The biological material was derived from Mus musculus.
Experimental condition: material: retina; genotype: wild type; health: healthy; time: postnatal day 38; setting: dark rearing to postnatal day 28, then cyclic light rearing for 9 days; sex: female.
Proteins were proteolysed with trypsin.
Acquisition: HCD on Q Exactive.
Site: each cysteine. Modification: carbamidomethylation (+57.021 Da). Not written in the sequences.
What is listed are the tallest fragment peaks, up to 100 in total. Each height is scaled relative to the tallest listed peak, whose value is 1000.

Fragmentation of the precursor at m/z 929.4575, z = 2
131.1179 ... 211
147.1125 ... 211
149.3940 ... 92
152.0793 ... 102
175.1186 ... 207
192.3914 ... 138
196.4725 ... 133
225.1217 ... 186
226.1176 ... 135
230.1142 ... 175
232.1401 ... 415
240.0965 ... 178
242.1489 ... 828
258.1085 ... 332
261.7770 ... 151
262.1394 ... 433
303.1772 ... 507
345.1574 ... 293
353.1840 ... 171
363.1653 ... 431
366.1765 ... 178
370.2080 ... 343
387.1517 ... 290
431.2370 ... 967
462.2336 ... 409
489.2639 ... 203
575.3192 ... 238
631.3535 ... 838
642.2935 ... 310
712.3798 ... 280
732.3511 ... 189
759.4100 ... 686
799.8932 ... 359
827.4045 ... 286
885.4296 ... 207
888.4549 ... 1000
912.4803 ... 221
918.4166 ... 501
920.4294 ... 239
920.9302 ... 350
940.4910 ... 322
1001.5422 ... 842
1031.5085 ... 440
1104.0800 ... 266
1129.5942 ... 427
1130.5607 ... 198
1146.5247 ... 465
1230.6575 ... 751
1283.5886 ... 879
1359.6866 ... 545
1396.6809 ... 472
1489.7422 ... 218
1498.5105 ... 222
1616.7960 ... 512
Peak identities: 147.1125 y1 | 262.1394 y2 | 489.2639 y5 | 732.3511 y7 | 918.4166 y9 | 1031.5085 y10 | 1146.5247 y11 | 1283.5886 y12 | 642.2935 y12++ | 1396.6809 y13 | 363.1653 b3 | 462.2336 b4 | 575.3192 b5 | 712.3798 b6 | 827.4045 b7 | 940.4910 b8 | 345.1574 b3-H2O | 920.9302 parent-NH3++ | 366.1765 int LHD
Leading candidate: FSQVLHDIGENEGGIDK
Match confidence: 0.90
Modified residues: none
Monoisotopic mass: 1856.8905 Da
Precursor error: +5.4 ppm
Share of listed intensity explained: 34%
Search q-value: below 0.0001
Precursor neutral mass: 1856.900 Da
Residues whose order the peaks leave open: F1-Q3, G9-E10, N11-E12, G13-I15